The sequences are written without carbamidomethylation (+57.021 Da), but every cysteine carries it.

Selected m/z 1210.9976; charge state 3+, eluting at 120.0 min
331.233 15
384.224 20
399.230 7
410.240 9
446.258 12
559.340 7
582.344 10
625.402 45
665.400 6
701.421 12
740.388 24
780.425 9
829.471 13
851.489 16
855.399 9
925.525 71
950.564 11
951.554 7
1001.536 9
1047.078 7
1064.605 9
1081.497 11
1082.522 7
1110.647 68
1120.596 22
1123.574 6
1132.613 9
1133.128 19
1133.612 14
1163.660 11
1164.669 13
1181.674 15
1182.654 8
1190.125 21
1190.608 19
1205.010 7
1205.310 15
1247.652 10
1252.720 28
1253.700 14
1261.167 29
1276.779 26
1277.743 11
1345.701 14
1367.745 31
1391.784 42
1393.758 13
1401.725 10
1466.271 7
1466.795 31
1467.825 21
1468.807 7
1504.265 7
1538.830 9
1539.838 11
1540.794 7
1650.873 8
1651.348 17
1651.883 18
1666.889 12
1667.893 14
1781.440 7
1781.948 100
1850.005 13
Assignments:
331.233 y3 +LAK
446.258 y4 +D
559.340 y5 +L
701.421 y7 +AA
829.471 y8 +Q
1110.647 y11 +PAI
1181.674 y12 +A
1252.720 y13 +A
1367.745 y14 +D
1466.795 y15 +V
1850.005 y19
925.525 y19++
1047.078 y22++ +GAD
1120.596 y23++ +F
399.230 b3 +RLE
625.402 b5 +LL
851.489 b7 +PE
950.564 b8 +V
1064.605 b9 +N
1163.660 b10 +V
582.344 b10++
1276.779 b11 +L
1391.784 b12 +D
1538.830 b13 +F
1666.889 b15 +GA
1781.948 b16 +D
1132.613 b21++
1190.125 b22++ +D
1261.167 b24++ +AA
1650.873 b32++
1164.669 y12-NH3
1205.010 parent-H2O+++
1205.310 parent-NH3+++
384.224 int. PTGK
410.240 int. PAIQ
1539.838 b13 iso1
1667.893 b15 iso1
Best match: RLELLPEVNVLDFGADPTGKVDAAPAIQAALDLAK
Conf.: confident, 99%
Modified residues: none | Formula: C163H268N42O51 | Share of listed intensity explained: 72% | Cleavages seen: 21 of 34 | Protein match: Uncharacterized protein (BATR1942_03655, A0ABM5LV06) | Location: 116-150 | Species: Bacillus atrophaeus

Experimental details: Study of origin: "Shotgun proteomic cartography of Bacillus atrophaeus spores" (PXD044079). The sample under study is from Bacillus atrophaeus ATCC 9372. The sample: strain: ATCC 9372; material: spores; extract: SDS-PAGE single band, trypsin digest. Protease: trypsin. Recorded on Q Exactive HF.